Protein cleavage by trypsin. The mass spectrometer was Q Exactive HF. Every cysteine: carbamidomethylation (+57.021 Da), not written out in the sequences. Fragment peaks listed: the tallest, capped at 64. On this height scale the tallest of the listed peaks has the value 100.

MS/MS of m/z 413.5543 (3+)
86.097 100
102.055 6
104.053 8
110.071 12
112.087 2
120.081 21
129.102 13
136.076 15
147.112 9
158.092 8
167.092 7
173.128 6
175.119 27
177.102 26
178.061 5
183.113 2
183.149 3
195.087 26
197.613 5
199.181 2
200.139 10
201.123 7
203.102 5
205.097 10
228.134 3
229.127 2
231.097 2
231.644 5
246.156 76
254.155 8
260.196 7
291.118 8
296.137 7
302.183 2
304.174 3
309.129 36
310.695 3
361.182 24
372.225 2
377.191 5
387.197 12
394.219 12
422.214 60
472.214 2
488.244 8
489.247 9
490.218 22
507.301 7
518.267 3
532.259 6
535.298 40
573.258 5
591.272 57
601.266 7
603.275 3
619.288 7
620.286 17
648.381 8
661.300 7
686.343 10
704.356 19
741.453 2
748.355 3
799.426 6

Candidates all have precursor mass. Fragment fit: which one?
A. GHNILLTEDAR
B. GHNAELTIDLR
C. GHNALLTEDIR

Selected: A, GHNILLTEDAR. Looking at matched b and y ions, we get 11 for A, 3 for B and 3 for C.

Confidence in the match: high
Explained peaks: Imm-L/I at 86.10 | Imm-E at 102.06 | Imm-H at 110.07 | Imm-R-NH3 at 112.09 | y1-NH3 at 158.09 | a2 at 167.09 | y1 at 175.12 | b2 at 195.09 | internal-NI-CO at 200.14 | internal-TE-CO at 203.10 | internal-NI at 228.13 | y2-NH3 at 229.13 | internal-TE at 231.10 | y2 at 246.16 | b3-H2O at 291.12 | y5(2+) at 296.14 | b3 at 309.13 | y3 at 361.18 | a4 at 394.22 | b4 at 422.21 | y4-H2O at 472.21 | b9-H2O(2+) at 488.24 | a5 at 507.30 | b5-NH3 at 518.27 | b5 at 535.30 | y5-H2O at 573.26 | y5 at 591.27 | b6 at 648.38 | y6-H2O at 686.34 | y6 at 704.36 | y7-H2O at 799.43